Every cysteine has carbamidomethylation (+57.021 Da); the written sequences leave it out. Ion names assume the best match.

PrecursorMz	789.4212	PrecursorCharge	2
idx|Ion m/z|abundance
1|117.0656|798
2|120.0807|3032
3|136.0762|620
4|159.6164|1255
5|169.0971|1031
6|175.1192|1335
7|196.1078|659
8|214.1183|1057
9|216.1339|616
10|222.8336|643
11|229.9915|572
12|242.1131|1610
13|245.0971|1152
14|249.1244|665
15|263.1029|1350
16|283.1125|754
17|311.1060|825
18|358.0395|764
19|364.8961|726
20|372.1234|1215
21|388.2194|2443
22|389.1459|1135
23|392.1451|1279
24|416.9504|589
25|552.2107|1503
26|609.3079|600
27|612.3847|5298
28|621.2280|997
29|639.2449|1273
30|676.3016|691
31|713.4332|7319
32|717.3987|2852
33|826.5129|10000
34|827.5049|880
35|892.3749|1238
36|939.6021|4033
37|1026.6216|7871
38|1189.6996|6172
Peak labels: 175.12 -> y1 +R; 612.38 -> y5; 713.43 -> y6 +T; 826.51 -> y7 +I; 939.60 -> y8 +I; 1026.62 -> y9 +S; 1189.70 -> y10 +Y; 717.40 -> y12^2 +PM(+15.99); 242.11 -> b3 +GSP; 389.15 -> b4 +M(+15.99); 552.21 -> b5 +Y; 639.24 -> b6 +S; 621.23 -> b6-18; 117.07 -> a2; 214.12 -> a3; 245.10 -> internal PM(+15.99); 283.11 -> internal M(+15.99)Y-28; 311.11 -> internal M(+15.99)Y; 136.08 -> imm. Y
Peptide matches:
1) GSPM(+15.99)YSIITPNILR (fairly confident)
Modified residues: oxidation on M4
Molecular formula: C70H116N18O21S
Bonds covered: 9 of 13
Protein: Complement C3 (C3, P01024)
Protein positions: 22-35
Protein's organism: Homo sapiens
Observed mass: 1576.828 Da
Termini: one end was not made by the enzyme

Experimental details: Sample: Homo sapiens. Experimental condition: material: cerebrospinal fluid. The sample was digested using trypsin. The measurements were made on Q Exactive. These are deconvoluted peaks, so an ion of higher charge, the precursor included, can appear at its 1+ m/z.